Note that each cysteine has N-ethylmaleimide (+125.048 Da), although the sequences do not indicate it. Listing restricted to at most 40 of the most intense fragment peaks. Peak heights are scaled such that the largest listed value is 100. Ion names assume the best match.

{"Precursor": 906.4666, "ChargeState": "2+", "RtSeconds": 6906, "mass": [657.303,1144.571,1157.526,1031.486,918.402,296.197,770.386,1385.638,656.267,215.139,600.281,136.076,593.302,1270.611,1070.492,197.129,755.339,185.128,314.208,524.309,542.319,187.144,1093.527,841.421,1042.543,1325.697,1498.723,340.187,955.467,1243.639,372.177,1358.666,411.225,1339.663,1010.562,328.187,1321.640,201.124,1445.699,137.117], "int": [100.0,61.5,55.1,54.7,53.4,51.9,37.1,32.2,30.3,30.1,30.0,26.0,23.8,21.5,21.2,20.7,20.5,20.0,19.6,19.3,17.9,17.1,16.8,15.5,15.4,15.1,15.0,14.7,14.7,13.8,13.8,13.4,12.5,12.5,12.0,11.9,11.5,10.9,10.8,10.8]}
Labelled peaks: 185.128 (y1); 600.281 (y5); 657.303 (y6); 770.386 (y7); 841.421 (y8); 955.467 (y9); 1070.492 (y10); 1157.526 (y11); 1270.611 (y12); 1385.638 (y13); 1498.723 (y14); 215.139 (b2); 314.208 (b3); 542.319 (b5); 1042.543 (b10); 593.302 (y6-CH4SO); 1093.527 (y11-CH4SO); 1321.640 (y13-CH4SO); 197.129 (b2-H2O); 296.197 (b3-H2O); 524.309 (b5-H2O); 187.144 (a2); 201.124 (TV internal); 328.187 (VLD internal)
Suggested sequence: LTVLDLSDNALGPNGM(ox)R(+10) - 99%
Modified residues: oxidation on M16 and a heavy SILAC label on R17; Precursor error: +3.5 ppm; Bonds covered: 12 of 16; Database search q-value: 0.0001; Measured neutral mass: 1810.919 Da; Order not fixed by the main ion series: L1-T2, P13-M16

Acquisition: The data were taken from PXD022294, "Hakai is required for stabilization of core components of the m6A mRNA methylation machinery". Taxonomy: Drosophila melanogaster. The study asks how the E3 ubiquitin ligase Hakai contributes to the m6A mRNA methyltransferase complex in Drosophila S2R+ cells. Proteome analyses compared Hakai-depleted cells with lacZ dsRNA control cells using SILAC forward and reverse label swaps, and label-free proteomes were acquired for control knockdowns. The sample: strain: S2R+; material: cells; silac mix: Hakai knockdown (heavy) vs lacZ control knockdown (light), forward. The proteins underwent trypsin digestion. Instrument = Q Exactive Plus; fragmentation = HCD.